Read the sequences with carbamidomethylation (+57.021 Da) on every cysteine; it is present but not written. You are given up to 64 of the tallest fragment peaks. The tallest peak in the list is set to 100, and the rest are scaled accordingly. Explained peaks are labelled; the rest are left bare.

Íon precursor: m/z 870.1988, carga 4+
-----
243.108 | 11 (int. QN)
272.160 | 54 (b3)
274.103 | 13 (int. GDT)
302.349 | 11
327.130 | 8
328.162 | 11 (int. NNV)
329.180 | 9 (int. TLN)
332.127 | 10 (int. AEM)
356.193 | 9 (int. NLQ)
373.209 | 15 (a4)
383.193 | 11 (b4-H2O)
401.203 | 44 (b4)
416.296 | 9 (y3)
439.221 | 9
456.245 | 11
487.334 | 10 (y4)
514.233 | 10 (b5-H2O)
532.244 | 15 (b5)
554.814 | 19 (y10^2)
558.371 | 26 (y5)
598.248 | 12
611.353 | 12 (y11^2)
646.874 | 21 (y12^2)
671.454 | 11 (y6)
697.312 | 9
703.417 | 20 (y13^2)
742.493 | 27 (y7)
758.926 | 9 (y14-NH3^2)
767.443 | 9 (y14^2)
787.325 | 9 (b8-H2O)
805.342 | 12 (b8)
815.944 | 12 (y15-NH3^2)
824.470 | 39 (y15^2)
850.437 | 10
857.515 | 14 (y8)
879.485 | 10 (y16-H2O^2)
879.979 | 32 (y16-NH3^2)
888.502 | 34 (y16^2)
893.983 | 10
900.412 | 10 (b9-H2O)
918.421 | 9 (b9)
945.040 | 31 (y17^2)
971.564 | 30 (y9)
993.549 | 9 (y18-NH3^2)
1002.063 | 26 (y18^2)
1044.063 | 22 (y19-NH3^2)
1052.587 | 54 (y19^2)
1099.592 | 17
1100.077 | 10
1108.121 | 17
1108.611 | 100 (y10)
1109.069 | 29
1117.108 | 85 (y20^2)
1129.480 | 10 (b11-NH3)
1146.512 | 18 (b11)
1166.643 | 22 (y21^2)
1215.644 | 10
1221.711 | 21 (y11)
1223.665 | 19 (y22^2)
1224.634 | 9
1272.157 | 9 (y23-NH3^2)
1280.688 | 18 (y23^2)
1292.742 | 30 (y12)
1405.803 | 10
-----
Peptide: SLAEMGDTLNNVETNLQNQIAIHNDAIAALRK
P(correct): 50%
Lower-ranked matches: SLAEMGDTLNNVETNLQNQIAIHNDALAALRK (confidence 50%)
The sequence fits with Ile and with Leu.
Precursor neutral mass: 3476.766 Da

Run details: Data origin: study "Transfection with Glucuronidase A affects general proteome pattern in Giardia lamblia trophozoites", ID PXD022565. The origin of the sample is Giardia duodenalis assemblage B. Conditions of this sample: strain: WBC6; material: trophozoites; genotype: wild type (untransfected); medium: modified TYI-S-33. The protease here was trypsin. The spectra come from Q Exactive HF, and fragmentation was by HCD.